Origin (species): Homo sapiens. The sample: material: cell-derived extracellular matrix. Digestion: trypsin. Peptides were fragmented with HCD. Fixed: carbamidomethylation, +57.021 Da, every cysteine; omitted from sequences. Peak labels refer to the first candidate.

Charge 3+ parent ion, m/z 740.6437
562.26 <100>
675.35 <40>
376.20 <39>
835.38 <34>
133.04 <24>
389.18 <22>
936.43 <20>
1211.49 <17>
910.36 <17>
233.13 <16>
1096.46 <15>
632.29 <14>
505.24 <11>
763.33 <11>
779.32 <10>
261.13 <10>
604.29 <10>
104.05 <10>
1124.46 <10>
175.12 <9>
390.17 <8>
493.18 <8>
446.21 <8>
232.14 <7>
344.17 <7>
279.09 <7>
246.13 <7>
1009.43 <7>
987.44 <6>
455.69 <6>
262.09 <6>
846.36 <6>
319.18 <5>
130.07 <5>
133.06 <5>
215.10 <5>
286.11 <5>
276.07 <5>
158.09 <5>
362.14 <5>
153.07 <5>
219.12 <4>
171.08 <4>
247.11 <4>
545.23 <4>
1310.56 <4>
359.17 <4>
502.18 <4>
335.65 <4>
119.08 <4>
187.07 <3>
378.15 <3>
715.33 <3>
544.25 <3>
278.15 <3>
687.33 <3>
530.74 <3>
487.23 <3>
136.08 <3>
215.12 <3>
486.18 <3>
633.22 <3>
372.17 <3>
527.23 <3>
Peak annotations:
- 175.12: y1 +R
- 232.14: y2 +G
- 319.18: y3 +S
- 376.20: y4 +G
- 505.24: y5 +E
- 562.26: y6 +G
- 675.35: y7 +L
- 835.38: y8 +C
- 936.43: y9 +T
- 1096.46: y10 +C
- 1211.49: y11 +D
- 1310.56: y12 +V
- 261.13: b2 +PY
- 389.18: b3 +Q
- 446.21: b4 +G
- 632.29: b5 +W
- 779.32: b6 +M[Oxidation]
- 910.36: b7 +M
- 1009.43: b8 +V
- 1124.46: b9 +D
- 158.09: y1-NH3
- 215.12: y2-NH3
- 359.17: y4-NH3
- 487.23: y5-H2O
- 544.25: y6-H2O
- 545.23: y6-NH3
- 715.33: b6-CH4SO
- 846.36: b7-CH4SO
- 233.13: a2
- 604.29: a5
- 187.07: int GE
- 215.10: int VD
- 262.09: int CT
- 276.07: int DC
- 279.09: int M[Oxidation]M
- 372.17: int QGW
- 378.15: int M[Oxidation]MV
- 493.18: int M[Oxidation]MVD
- 104.05: Imm-M
- 133.04: Imm-C(cam)
- 136.08: Imm-Y
Best match: PYQGWM[Oxidation]MVDCTCLGEGSGR
Confidence: 85%
Competing matches: PYQGWMM[Oxidation]VDCTCLGEGSGR (confidence 15%)
The site of the modification is ambiguous.
Theoretical neutral mass: 2218.8904 Da
Matched intensity: 83%
Protein match: Fibronectin (FN1, P02751)
Location: 204-222